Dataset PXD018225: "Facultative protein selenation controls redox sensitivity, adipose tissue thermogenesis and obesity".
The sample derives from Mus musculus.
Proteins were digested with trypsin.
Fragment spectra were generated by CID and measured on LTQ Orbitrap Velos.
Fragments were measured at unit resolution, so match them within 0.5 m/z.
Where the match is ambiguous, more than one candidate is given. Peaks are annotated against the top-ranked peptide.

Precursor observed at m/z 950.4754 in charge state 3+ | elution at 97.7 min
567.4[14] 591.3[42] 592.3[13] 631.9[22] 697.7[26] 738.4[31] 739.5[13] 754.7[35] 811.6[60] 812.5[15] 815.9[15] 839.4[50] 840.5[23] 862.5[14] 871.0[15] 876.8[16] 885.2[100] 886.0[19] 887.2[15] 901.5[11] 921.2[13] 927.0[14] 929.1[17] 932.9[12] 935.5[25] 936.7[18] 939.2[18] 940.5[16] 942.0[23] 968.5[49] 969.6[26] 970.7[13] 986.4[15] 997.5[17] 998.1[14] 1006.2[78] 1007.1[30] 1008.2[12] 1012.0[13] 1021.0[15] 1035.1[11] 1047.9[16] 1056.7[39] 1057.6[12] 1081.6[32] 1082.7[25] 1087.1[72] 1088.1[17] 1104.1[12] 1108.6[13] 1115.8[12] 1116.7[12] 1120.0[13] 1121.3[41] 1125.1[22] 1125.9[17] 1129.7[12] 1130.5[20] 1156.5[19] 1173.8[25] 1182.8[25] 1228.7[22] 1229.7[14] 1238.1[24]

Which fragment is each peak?
y3 591.3, y4 738.4, y5 839.4, y6 968.5, y7 1081.6, y8 1228.7, y14++ 998.1, b7++ 567.4, b8++ 631.9, b10++ 754.7, b11++ 811.6, b12++ 885.2, b14++ 1006.2, b15++ 1056.7, y3 13C 592.3, y4 13C 739.5, y5 13C 840.5, y6 13C 969.6, y7 13C 1082.7, y8 13C 1229.7

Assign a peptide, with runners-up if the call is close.
[TMT6plex]-NRPEEFMEMNNFIETFSQK[TMT6plex]
Confidence: 0.99
Runners-up: none

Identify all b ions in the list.
b7, b8, b10, b11, b12, b14 and b15.